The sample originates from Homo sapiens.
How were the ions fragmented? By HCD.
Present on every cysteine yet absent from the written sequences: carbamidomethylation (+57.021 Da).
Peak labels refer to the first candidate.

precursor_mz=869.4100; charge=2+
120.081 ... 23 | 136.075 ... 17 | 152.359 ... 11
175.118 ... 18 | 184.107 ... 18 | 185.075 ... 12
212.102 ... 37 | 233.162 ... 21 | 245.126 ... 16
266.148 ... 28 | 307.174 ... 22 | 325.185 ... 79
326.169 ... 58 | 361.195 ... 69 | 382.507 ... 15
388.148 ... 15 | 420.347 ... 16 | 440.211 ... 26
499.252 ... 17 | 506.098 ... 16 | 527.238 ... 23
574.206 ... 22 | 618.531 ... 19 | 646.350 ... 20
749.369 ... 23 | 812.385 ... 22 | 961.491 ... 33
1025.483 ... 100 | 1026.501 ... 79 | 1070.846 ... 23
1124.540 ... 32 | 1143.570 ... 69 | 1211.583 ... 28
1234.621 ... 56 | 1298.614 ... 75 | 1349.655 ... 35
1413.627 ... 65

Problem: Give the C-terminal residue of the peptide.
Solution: That is arginine (R).

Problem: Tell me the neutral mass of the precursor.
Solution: 1736.805 Da = 2 × (m/z − 1.00728).

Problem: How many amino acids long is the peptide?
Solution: Number of residues: 14.

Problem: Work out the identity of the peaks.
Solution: y1 (175.118), y2 (361.195), y5 (749.369), y7 (1025.483), y8 (1124.540), y9 (1211.583), y10 (1298.614), y11 (1413.627), y13(2+) (812.385), b2 (212.102), b3 (325.185), b4 (440.211), b5 (527.238), b3-18 (307.174), a2 (184.107), internal PLD (326.169), imm F (120.081)

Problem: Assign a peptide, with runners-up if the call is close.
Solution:
  NPLDSSVEFM(ox)QIWR (90%)

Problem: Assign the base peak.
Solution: m/z 1025.483, ion y7, the last 7 residues (EFMQIWR), charge 1+.